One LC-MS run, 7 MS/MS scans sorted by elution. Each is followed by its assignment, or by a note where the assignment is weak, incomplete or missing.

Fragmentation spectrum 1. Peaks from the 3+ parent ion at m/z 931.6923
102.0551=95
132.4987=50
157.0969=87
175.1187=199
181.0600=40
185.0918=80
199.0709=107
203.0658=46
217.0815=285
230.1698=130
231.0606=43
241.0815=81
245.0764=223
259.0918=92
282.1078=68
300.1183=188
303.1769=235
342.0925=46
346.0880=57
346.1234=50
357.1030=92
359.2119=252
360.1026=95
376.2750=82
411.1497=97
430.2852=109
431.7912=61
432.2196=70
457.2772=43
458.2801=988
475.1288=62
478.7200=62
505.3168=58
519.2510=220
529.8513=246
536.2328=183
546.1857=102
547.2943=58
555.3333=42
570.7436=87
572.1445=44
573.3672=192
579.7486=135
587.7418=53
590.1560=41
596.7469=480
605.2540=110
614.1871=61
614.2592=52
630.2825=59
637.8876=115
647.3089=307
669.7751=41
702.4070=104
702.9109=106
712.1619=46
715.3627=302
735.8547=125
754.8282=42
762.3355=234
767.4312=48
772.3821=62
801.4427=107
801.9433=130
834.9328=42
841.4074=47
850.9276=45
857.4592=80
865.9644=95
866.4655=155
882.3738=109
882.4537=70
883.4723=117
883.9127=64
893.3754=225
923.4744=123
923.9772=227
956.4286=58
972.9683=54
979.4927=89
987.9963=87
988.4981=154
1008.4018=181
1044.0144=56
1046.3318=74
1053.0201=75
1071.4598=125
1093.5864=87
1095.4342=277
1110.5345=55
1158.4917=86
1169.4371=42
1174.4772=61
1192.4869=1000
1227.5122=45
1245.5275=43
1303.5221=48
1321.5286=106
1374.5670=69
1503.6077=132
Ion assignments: y1+ = 175.1187, y2+ = 303.1769, y3+ = 432.2196, y4+ = 519.2510, y5+ = 647.3089, y6+ = 762.3355, y7+ = 893.3754, y8+ = 1008.4018, y9+ = 1095.4342, y10+ = 1192.4869, y10++ = 596.7469, y11+ = 1321.5286, b1+ = 359.2119, b2+ = 458.2801, b3+ = 555.3333, b4+ = 715.3627, b5+ = 772.3821, b8+ = 1169.4371, y5-NH3+ = 630.2825, y10-H2O+ = 1174.4772, y10-H2O++ = 587.7418, y11-H2O+ = 1303.5221, b6-H3PO4+ = 841.4074, b7-H3PO4+ = 956.4286, b8-H3PO4+ = 1071.4598, b9-H3PO4+ = 1158.4917, b10-H3PO4+ = 1245.5275, b11-H3PO4+ = 1374.5670, b12-H3PO4+ = 1503.6077, a2+ = 430.2852, internal PS-CO = 157.0969, internal PS = 185.0918, internal SE-H2O = 199.0709, internal DS = 203.0658, internal SE = 217.0815, internal DD = 231.0606, internal EE-H2O = 241.0815, internal EE = 259.0918, internal PSD-H2O = 282.1078, internal PSD = 300.1183, internal SEE = 346.1234, internal PSDMD = 546.1857, internal PC[Carbamidomethyl]GS[Phospho]DD = 712.1619, Imm-E = 102.0551, whole tag = 230.1698
Best candidate: [TMT6plex]-EVPC[Carbamidomethyl]GS[Phospho]DDSSEEPSDMDQSEQR - 0.99
Modified residues: a TMT 6/10/11-plex tag on the N-terminus, carbamidomethylation on C4 and phosphorylation on S6 | Intensity explained: 60% | Bond coverage: 17 of 21 | Protein: Serine/threonine-protein phosphatase 4 regulatory subunit 2-B (ppp4r2b, A1L1M4) | Protein positions: 341-362 | Species: Danio rerio

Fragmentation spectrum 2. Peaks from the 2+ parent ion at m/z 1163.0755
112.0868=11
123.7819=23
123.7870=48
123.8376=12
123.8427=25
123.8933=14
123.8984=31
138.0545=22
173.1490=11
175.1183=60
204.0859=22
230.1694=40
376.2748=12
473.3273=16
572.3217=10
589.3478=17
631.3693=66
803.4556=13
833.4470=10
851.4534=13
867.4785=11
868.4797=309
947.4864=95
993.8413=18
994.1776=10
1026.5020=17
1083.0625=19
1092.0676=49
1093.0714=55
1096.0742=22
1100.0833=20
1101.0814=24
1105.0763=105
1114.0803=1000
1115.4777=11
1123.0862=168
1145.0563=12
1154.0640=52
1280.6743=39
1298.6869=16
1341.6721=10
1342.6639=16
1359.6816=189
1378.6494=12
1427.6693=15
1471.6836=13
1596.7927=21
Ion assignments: y1+ = 175.1183, y8+ = 833.4470, y9+ = 947.4864, y13+ = 1359.6816, b4+ = 631.3693, b11+ = 1378.6494, y13-H2O+ = 1341.6721, y13-NH3+ = 1342.6639, y16-H3PO4+ = 1596.7927, b7-H3PO4+ = 868.4797, b11-H3PO4+ = 1280.6743, precursor-H3PO4++ = 1114.0803, precursor-H2O++ = 1154.0640, Imm-R-NH3 = 112.0868, whole tag = 230.1694
Best candidate: [TMT6plex]-TGSRPGT[Phospho]PSIDNAATSNTLR - 0.90
Modified residues: a TMT 6/10/11-plex tag on the N-terminus and phosphorylation on T7 | Intensity explained: 69% | Bond coverage: 5 of 19 | Protein: Transcription initiation factor IIF subunit alpha (gtf2f1, A0AB32T7Y2) | Protein positions: 422-441 | Species: Danio rerio

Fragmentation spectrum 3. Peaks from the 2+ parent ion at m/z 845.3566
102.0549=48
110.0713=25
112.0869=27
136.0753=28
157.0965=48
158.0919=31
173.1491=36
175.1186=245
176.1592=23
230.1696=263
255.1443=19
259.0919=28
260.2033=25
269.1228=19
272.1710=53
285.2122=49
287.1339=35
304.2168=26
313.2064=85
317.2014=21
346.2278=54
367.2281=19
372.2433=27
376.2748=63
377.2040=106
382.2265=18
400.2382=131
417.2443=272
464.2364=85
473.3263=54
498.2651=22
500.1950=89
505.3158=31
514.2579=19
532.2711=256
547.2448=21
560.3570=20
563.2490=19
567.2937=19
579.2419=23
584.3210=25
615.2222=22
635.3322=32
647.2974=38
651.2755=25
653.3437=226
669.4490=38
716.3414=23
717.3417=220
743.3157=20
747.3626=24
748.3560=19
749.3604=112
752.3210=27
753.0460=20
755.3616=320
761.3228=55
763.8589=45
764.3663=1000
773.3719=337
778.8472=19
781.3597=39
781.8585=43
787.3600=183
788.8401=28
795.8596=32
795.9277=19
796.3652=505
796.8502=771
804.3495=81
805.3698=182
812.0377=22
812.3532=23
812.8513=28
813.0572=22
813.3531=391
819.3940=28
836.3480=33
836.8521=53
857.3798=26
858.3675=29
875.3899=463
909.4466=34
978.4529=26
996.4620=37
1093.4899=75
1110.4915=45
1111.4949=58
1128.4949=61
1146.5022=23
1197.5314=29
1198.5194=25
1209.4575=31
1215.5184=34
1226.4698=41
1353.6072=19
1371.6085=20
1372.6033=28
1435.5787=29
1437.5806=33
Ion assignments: y1+ = 175.1186, y3+ = 417.2443, y4+ = 532.2711, y5+ = 647.2974, y7+ = 875.3899, y10+ = 1226.4698, b1+ = 377.2040, b2+ = 464.2364, y1-NH3+ = 158.0919, y2-NH3+ = 287.1339, y4-H2O+ = 514.2579, y7-H2O+ = 857.3798, y7-NH3+ = 858.3675, y10-H3PO4+ = 1128.4949, y11-H3PO4+ = 1215.5184, b2-CH4SO+ = 400.2382, b4-CH4SO+ = 584.3210, b5-H3PO4+ = 717.3417, precursor-H3PO4++ = 796.3652, precursor-CH4SO++ = 813.3531, precursor-H2O++ = 836.3480, Imm-E = 102.0549, Imm-R-NH3 = 112.0869, whole tag = 230.1696, precursor-H2O++ isotope = 836.8521
Best candidate: [TMT6plex]-M[Oxidation]SPSS[Phospho]PMDDIER - 0.95
Modified residues: a TMT 6/10/11-plex tag on the N-terminus, oxidation on M1 and phosphorylation on S5 | Intensity explained: 39% | Bond coverage: 7 of 11 | Protein: ELL-associated factor 2 (eaf2, Q6IQU8) | Protein positions: 155-166 | Species: Danio rerio

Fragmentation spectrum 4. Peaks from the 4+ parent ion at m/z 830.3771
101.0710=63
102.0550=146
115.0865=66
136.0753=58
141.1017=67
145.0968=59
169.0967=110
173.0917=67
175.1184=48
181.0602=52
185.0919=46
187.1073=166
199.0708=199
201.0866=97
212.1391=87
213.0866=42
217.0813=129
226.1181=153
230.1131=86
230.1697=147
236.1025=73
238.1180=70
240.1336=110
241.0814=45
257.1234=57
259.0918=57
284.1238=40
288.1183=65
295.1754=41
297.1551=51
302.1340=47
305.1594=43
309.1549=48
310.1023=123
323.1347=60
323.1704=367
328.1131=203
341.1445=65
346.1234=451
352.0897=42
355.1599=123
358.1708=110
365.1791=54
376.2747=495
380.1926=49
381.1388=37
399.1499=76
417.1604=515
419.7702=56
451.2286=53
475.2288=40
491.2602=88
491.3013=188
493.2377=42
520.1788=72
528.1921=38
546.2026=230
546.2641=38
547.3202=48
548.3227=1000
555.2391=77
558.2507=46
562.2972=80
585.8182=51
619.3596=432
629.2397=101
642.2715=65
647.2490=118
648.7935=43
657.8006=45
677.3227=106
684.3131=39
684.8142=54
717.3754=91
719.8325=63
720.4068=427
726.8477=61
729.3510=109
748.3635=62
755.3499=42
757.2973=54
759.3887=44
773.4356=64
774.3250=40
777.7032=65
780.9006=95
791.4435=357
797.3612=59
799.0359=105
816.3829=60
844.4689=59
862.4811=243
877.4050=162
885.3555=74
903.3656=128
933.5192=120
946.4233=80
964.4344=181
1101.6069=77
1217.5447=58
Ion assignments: y1+ = 376.2747, y2+ = 491.3013, y3+ = 548.3227, y4+ = 619.3596, y5+ = 720.4068, y6+ = 791.4435, y7+ = 862.4811, y8+ = 933.5192, y10+ = 1101.6069, y13++ = 726.8477, b2+ = 217.0813, b3+ = 346.1234, b4+ = 417.1604, b5+ = 546.2026, b6+ = 647.2490, b8+ = 903.3656, y6-H2O+ = 773.4356, y7-H2O+ = 844.4689, y11-H3PO4++ = 585.8182, b2-H2O+ = 199.0708, b3-H2O+ = 328.1131, b4-H2O+ = 399.1499, b5-H2O+ = 528.1921, b6-H2O+ = 629.2397, b7-H2O+ = 757.2973, b8-H2O+ = 885.3555, a1+ = 102.0550, internal PA-CO = 141.1017, internal AT-CO = 145.0968, internal PA = 169.0967, internal AT = 173.0917, internal SP = 185.0919, internal EA = 201.0866, internal QP = 226.1181, internal TQ = 230.1131, internal PAA = 240.1336, internal QQ = 257.1234, internal AET-H2O = 284.1238, internal SEA = 288.1183, internal QPA = 297.1551, internal AET = 302.1340, internal QPP = 323.1704, internal PSS[Phospho] = 352.0897, internal PAAD = 355.1599, internal TQQ = 358.1708, internal QQPP = 451.2286, internal PPQPA = 491.2602, internal PSS[Phospho]PA = 520.1788, internal PAADAE = 555.2391, internal PPQPAA = 562.2972, Imm-Q = 101.0710, whole tag = 230.1697
Best candidate: [Acetyl]-SSEAETQQPPQPAADAESPSS[Phospho]PAAAATAGDK[TMT6plex] - 0.90 / [Acetyl]-SSEAETQQPPQPAADAES[Phospho]PSSPAAAATAGDK[TMT6plex] - 0.05
Modified residues: acetylation on the N-terminus, phosphorylation on S21 and a TMT 6/10/11-plex tag on K31 | Intensity explained: 72% | Bond coverage: 16 of 30 | Protein: Y-box-binding protein 1 (ybx1, B5DE31) | Protein positions: 2-32 | Species: Danio rerio

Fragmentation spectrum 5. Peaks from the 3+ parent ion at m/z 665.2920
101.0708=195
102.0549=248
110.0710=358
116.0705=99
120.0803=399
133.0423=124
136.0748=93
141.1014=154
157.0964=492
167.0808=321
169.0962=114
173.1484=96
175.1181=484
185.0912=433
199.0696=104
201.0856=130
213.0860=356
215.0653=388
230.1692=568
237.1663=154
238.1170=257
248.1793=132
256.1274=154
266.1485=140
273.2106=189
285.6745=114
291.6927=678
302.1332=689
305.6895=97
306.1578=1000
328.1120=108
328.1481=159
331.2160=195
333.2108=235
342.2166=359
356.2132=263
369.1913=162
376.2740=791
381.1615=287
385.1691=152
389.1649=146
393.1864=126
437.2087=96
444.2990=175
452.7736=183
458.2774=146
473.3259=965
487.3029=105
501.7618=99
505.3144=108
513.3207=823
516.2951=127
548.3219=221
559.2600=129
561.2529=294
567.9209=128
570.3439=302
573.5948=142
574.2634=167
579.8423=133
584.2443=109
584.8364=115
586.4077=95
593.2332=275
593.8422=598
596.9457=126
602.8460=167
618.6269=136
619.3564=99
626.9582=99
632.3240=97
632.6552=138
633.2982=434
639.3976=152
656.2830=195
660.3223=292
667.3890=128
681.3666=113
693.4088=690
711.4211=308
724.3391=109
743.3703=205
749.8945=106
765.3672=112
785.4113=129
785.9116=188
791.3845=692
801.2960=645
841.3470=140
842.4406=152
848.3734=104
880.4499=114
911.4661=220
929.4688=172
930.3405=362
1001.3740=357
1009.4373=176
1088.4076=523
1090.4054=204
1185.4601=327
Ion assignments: y1+ = 175.1181, y2+ = 306.1578, y4+ = 584.2443, y6+ = 801.2960, y7+ = 930.3405, y8+ = 1001.3740, y9+ = 1088.4076, y10+ = 1185.4601, y10++ = 593.2332, b1+ = 331.2160, b2+ = 444.2990, b3-H3PO4+ = 513.3207, b5-H3PO4+ = 711.4211, b5-H2O+ = 791.3845, internal PSA-H2O = 238.1170, internal PSA = 256.1274, internal PSAE = 385.1691, Imm-E = 102.0549, Imm-C(cam) = 133.0423, Imm-Y = 136.0748, whole tag = 230.1692
Best candidate: [TMT6plex]-TLS[Phospho]PTPSAEGC[Carbamidomethyl]YDMR - 0.99
Modified residues: a TMT 6/10/11-plex tag on the N-terminus, phosphorylation on S3 and carbamidomethylation on C11 | Intensity explained: 31% | Bond coverage: 10 of 14 | Protein: Actin-binding LIM protein 1 isoform X1 (ablim1b, A0AC58GVF0) | Protein positions: 515-529 | Species: Danio rerio

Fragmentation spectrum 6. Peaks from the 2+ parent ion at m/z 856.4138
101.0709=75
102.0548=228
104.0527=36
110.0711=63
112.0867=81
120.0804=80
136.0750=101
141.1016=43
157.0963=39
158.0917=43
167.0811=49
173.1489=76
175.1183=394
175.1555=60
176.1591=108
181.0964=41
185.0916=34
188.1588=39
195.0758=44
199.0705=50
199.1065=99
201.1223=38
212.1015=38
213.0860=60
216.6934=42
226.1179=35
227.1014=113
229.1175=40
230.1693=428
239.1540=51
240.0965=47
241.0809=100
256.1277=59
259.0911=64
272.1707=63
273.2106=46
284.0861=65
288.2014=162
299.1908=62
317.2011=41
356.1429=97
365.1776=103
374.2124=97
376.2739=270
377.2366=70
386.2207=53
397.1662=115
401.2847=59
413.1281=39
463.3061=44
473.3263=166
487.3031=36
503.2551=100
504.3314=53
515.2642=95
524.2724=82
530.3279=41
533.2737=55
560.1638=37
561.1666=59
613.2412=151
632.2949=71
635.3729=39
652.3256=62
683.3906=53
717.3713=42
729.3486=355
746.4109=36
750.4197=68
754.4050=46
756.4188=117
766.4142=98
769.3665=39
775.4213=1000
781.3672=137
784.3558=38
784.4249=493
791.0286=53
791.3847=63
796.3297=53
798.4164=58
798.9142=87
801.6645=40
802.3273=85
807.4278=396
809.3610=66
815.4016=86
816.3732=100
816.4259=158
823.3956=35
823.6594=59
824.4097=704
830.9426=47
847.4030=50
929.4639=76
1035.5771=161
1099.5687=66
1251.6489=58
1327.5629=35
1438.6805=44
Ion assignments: y1+ = 175.1183, y2+ = 288.2014, y3+ = 401.2847, y4+ = 530.3279, y6+ = 756.4188, y9+ = 1099.5687, b1+ = 317.2011, b3+ = 613.2412, b5+ = 809.3610, y1-NH3+ = 158.0917, y9-CH4SO+ = 1035.5771, b2-H3PO4+ = 386.2207, b3-H3PO4+ = 515.2642, a5+ = 781.3672, precursor-H3PO4++ = 807.4278, precursor-CH4SO++ = 824.4097, precursor-H2O++ = 847.4030, Imm-E = 102.0548, Imm-M = 104.0527, Imm-R-NH3 = 112.0867, whole tag = 230.1693
Best candidate: [TMT6plex]-SS[Phospho]EPVM[Oxidation]PEEILR - 0.50 / [TMT6plex]-S[Phospho]SEPVM[Oxidation]PEEILR - 0.45
Protein: Tight junction protein ZO-2b isoform X1 (tjp2b, A0AB32U188) | Protein positions: 1007-1018 | Species: Danio rerio

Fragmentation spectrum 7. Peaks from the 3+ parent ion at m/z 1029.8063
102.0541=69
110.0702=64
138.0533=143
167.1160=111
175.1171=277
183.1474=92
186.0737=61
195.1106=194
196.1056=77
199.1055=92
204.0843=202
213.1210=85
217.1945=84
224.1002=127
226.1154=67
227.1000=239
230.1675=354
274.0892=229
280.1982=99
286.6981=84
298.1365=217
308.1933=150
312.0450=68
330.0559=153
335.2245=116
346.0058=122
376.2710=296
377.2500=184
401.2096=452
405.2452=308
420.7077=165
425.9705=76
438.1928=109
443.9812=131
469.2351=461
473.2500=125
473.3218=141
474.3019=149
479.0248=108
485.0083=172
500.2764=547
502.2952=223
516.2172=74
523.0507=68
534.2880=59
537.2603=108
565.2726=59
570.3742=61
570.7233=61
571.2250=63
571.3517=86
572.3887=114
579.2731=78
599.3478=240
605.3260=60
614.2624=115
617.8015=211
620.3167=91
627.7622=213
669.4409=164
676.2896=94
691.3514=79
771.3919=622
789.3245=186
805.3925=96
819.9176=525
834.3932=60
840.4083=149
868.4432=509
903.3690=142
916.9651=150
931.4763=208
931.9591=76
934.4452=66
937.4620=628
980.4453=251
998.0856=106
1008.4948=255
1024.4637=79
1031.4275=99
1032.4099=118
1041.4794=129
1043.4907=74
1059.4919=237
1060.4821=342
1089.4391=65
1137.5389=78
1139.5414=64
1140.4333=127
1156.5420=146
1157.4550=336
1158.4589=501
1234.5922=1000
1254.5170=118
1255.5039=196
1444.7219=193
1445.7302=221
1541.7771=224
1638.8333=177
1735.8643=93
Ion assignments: y1+ = 175.1171, y3+ = 401.2096, y4+ = 500.2764, y7+ = 840.4083, y7++ = 420.7077, y8+ = 937.4620, y8++ = 469.2351, y9+ = 1008.4948, y10+ = 1137.5389, y11+ = 1234.5922, y11++ = 617.8015, y13+ = 1444.7219, y14+ = 1541.7771, y14++ = 771.3919, y15+ = 1638.8333, y15++ = 819.9176, y16+ = 1735.8643, y16++ = 868.4432, y17++ = 916.9651, b3+ = 571.2250, b5+ = 789.3245, b6+ = 903.3690, b7+ = 1031.4275, b3-H3PO4+ = 473.2500, b4-H3PO4+ = 620.3167, b5-H3PO4+ = 691.3514, b6-H3PO4+ = 805.3925, b10-H3PO4+ = 1254.5170, internal PP-CO = 167.1160, internal PP = 195.1106, internal PE-CO = 199.1055, internal PQ = 226.1154, internal PE = 227.1000, internal PEA = 298.1365, internal PPI = 308.1933, internal PPPI = 405.2452, internal PPQD = 438.1928, internal PPPPI = 502.2952, internal PPIPE = 534.2880, internal PPQDV = 537.2603, internal PPPPPI = 599.3478, internal PPIPEA = 605.3260, Imm-E = 102.0541, whole tag = 230.1675, y13+ isotope = 1445.7302
Best candidate: [TMT6plex]-SSS[Phospho]FANQGS[Phospho]PPPPPIPEAPPQDVPER - 0.35 / [TMT6plex]-S[Phospho]SSFANQGS[Phospho]PPPPPIPEAPPQDVPER - 0.35 / [TMT6plex]-SS[Phospho]SFANQGS[Phospho]PPPPPIPEAPPQDVPER - 0.30
Protein: Protein transport protein sec16 (sec16a, A0A8M3B225) | Protein positions: 1899-1924 | Species: Danio rerio

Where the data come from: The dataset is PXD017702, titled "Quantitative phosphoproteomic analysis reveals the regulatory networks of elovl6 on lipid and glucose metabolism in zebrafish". The sample was prepared from Danio rerio. The study asks how loss of the fatty acid elongase elovl6 rewires lipid and glucose metabolism in zebrafish liver. Livers of wild-type and elovl6 knockout fish (three fish pooled per sample, three samples per genotype) were analysed by transcriptomics, TMT proteomics and TMT phosphoproteomics. These runs are high-pH fractions of one TMT-labelled, phosphopeptide-enriched pool holding both genotypes. The digestion used trypsin. These are HCD spectra acquired on Q Exactive Plus.